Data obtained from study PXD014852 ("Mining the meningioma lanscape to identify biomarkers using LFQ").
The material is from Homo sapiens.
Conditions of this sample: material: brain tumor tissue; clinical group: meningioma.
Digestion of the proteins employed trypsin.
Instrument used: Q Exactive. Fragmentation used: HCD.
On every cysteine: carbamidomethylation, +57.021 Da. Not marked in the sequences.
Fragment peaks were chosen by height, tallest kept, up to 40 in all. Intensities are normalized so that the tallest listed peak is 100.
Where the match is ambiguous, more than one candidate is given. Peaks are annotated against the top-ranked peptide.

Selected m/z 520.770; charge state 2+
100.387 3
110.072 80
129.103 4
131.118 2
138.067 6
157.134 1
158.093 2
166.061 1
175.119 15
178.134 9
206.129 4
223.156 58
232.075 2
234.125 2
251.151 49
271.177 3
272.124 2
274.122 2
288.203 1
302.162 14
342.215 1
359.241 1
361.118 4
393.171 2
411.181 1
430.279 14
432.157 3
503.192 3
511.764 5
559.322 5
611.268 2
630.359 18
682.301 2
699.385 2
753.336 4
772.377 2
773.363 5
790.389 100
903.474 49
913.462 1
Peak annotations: 110.07 (imm(H)), 158.09 (y(1)-NH3+), 175.12 (y(1)+), 223.16 (a(2)+), 232.08 (int CA), 251.15 (b(2)+), 271.18 (y(2)-NH3+), 272.12 (int AEA), 274.12 (int LC), 288.20 (y(2)+), 342.22 (y(3)-NH3+), 359.24 (y(3)+), 361.12 (int CAE), 393.17 (b(3)-H2O+), 411.18 (b(3)+), 430.28 (y(4)+), 432.16 (int CAEA), 511.76 (prec-H2O++), 559.32 (y(5)+), 611.27 (b(5)+), 630.36 (y(6)+), 682.30 (b(6)+), 753.34 (b(7)+), 772.38 (y(7)-H2O+), 773.36 (y(7)-NH3+), 790.39 (y(7)+), 903.47 (y(8)+)
Peptide candidates:
  HLCAEAALR (99%)
Molecular formula: C43H73N15O13S
Calculated monoisotopic mass: 1039.5233 Da
Explained intensity: 89%
Cleavages seen: 8 of 8
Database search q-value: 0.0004
Protein's organism: Homo sapiens
Precursor neutral mass: 1039.525 Da
Cleavage: one end was not made by the enzyme